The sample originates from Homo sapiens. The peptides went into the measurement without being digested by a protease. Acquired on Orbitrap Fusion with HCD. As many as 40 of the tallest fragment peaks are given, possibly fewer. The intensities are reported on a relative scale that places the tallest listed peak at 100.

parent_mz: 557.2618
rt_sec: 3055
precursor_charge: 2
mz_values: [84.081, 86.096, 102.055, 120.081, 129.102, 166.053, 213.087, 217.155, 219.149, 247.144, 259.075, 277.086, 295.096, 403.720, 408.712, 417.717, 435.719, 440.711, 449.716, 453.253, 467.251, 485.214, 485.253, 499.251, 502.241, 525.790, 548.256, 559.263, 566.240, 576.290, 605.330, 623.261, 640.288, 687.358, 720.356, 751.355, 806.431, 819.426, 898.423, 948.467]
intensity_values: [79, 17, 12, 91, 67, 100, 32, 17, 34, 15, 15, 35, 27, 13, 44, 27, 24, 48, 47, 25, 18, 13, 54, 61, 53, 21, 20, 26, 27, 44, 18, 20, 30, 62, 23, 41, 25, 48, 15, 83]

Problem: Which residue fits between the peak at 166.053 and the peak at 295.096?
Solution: The gap amounts to 129.043; the matching residue is glutamate (E) at residue mass 129.043.

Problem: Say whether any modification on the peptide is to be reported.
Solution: Yes. The peptide carries the following: oxidation on M9.

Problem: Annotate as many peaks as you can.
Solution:
y1 166.053
y2 295.096
b5 605.330
b6 720.356
b7 819.426
b8 948.467
y2-H2O 277.086
parent-H2O++ 548.256
imm. K-NH3 84.081
imm. L/I 86.096
imm. E 102.055
imm. F 120.081

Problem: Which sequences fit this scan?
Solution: KLSEFDVEM[Oxidation]
Confidence: 99%
Likely co-fragmented peptide: RM[Oxidation]FDGKFVV [z=2] - y2 217.155, b4 566.240, b5 623.261, b6 751.355, b7 898.423